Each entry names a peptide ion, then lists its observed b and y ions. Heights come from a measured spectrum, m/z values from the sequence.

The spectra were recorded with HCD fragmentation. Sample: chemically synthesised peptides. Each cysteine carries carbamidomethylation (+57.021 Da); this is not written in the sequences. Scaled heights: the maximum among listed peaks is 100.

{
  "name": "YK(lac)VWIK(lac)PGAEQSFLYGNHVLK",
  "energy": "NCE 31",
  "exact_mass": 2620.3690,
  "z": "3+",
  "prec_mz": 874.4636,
  "Mz": [147.113, 260.197, 364.187, 463.255, 649.334, 667.389, 762.419, 830.428, 930.486, 943.536, 987.028, 1090.604, 1177.636, 1562.796, 1659.849],
  "RelativeIntensity": [50.2, 15.9, 79.1, 32.8, 59.0, 13.4, 20.2, 100.0, 45.3, 16.4, 15.3, 30.5, 57.5, 7.5, 31.9],
  "assignment": ["y1", "y2", "b2", "b3", "b4", "y6", "b5", "y15(2+)", "y16(2+)", "y8", "y17(2+)", "y9", "y10", "y14", "y15"]
}

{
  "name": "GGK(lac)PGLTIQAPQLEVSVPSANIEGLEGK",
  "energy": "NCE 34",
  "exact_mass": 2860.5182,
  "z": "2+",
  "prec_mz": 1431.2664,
  "Mz": [315.166, 503.282, 582.325, 632.325, 683.372, 930.489, 1114.574, 1300.674, 1866.981],
  "RelativeIntensity": [22.5, 28.6, 14.5, 14.9, 13.2, 10.1, 100.0, 12.5, 10.3],
  "assignment": ["b3", "y5", "b6", "y6", "b7", "y9", "y11", "y13", "y18"]
}

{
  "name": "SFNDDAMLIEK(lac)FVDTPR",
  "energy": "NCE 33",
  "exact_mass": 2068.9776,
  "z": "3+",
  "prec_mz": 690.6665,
  "Mz": [175.119, 235.108, 272.172, 373.219, 464.178, 467.753, 488.246, 579.205, 587.315, 650.242, 734.383, 781.282, 894.366, 934.499, 1063.542, 1176.626, 1289.710],
  "RelativeIntensity": [17.9, 11.8, 25.2, 60.7, 7.5, 6.7, 54.4, 6.3, 64.2, 9.8, 100.0, 13.4, 14.0, 46.7, 70.0, 26.0, 7.6],
  "assignment": ["y1", "b2", "y2", "y3", "b4", "y7(2+)", "y4", "b5", "y5", "b6", "y6", "b7", "b8", "y7", "y8", "y9", "y10"]
}